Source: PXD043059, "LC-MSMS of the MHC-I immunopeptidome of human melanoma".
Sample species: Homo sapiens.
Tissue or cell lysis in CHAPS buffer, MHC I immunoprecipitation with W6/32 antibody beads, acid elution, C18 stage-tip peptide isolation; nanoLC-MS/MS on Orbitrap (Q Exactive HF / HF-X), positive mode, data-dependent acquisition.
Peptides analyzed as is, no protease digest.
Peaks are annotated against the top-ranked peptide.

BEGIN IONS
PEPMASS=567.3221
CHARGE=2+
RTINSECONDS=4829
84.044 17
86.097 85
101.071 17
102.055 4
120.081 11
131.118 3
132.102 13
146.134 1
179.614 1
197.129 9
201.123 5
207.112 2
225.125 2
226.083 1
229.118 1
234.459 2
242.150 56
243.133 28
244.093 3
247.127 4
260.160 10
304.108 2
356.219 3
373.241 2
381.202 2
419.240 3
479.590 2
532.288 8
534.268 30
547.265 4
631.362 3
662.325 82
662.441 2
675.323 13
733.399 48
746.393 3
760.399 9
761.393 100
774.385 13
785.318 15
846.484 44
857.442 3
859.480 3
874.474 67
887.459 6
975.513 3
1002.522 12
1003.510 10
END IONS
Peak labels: 132.102 -> y1 +L, 260.160 -> y2 +Q, 373.241 -> y3 +L, 419.240 -> b3 +RYV, 534.268 -> b4 +D, 662.325 -> b5 +Q, 761.393 -> b6 +V, 381.202 -> b6++, 874.474 -> b7 +L, 242.150 -> y2-H2O, 243.133 -> y2-NH3, 356.219 -> y3-NH3, 857.442 -> b7-NH3, 733.399 -> a6, 846.484 -> a7, 244.093 -> internal DQ, 84.044 -> immonium Q-NH3, 86.097 -> immonium L/I, 101.071 -> immonium Q
Peptide call: RYVDQVLQL
Assignment confidence: 99%
Modifications: none | Chemical formula: C51H84N14O15 | Theoretical neutral mass: 1132.6241 Da | Error: +4.9 ppm | Backbone bonds with an ion: 6 of 8 | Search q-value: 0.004 | Protein: Cation-independent mannose-6-phosphate receptor (IGF2R, P11717) | Location: 1582-1590 | Taxon: Homo sapiens | Residues whose order the peaks leave open: R1-V3